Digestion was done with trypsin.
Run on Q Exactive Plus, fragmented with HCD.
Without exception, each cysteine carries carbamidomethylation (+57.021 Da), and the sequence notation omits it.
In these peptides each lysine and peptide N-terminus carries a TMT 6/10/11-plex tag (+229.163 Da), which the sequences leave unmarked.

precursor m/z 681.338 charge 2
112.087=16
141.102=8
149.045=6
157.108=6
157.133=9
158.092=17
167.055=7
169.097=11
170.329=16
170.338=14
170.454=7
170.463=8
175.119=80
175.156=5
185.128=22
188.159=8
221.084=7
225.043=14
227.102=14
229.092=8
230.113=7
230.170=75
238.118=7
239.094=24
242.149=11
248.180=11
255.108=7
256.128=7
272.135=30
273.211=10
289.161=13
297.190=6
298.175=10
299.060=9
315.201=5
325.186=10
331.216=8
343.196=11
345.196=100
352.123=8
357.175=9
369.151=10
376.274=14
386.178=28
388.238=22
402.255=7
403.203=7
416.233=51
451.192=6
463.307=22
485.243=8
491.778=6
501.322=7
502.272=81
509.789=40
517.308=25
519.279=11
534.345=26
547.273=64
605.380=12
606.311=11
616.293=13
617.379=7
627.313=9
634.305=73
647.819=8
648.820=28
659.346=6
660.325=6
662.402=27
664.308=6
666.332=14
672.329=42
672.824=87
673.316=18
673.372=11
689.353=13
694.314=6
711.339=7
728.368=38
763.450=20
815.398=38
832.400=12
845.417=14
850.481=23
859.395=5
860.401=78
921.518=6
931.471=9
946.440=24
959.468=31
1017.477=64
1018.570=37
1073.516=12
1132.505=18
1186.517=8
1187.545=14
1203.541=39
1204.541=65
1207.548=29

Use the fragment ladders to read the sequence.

The precursor ion (m/z 681.338, charge 2+) has a neutral mass of 1360.661 Da.

Starting from water plus a proton (19.018), the y series reads from the C-terminus:
y1 175.119: +156.101 = R
y2 289.161: +114.042 = N
y3 403.203: +114.042 = N
y4 502.272: +99.069 = V
y6 728.368: +226.096 = maybe E + P; order not shown
y7 815.398: +87.030 = S
y8 946.440: +131.042 = M
y9 1017.477: +71.037 = A
The last y ion falls 344.19 short of MH+, which corresponds to D with the terminal +229.16

b series, N-terminal end first, starting from the mass of a proton (1.007):
b1 345.196: +344.189 = D with the terminal +229.16
b2 416.233: +71.037 = A
b3 547.273: +131.040 = M
b4 634.305: +87.032 = S
b6 860.401: +226.096 = maybe E + P; order not shown
b7 959.468: +99.067 = V
b8 1073.516: +114.048 = N
b9 1187.545: +114.029 = N
Taking water and the last b ion from MH+ leaves 156.11 = R

Reading, N- to C-terminus: DAMS[226.096]VNNR (unresolved stretches are given as masses).

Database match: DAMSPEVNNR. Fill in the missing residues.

PE weighs 226.095, for the gap of 226.096.
Whole peptide: calculated 1360.661 Da, measured 1360.661.

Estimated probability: 99%
Fragment assignments: 175.119 [y1]; 289.161 [y2]; 403.203 [y3]; 502.272 [y4]; 728.368 [y6]; 815.398 [y7]; 946.440 [y8]; 1017.477 [y9]; 345.196 [b1]; 416.233 [b2]; 547.273 [b3]; 634.305 [b4]; 860.401 [b6]; 959.468 [b7]; 1073.516 [b8]; 1187.545 [b9]; 157.108 [y1-H2O]; 158.092 [y1-NH3]; 272.135 [y2-NH3]; 386.178 [y3-NH3]; 485.243 [y4-NH3]; 711.339 [y6-NH3]; 616.293 [b4-H2O]; 388.238 [a2]; 519.279 [a3]; 606.311 [a4]; 832.400 [a6]; 931.471 [a7]; 672.329 [precursor-H2O 2+]; 672.824 [precursor-NH3 2+]; 227.102 [int(PE)]; 229.092 [int(NN)]; 112.087 [Imm-R-NH3]; 230.170 [tag ion]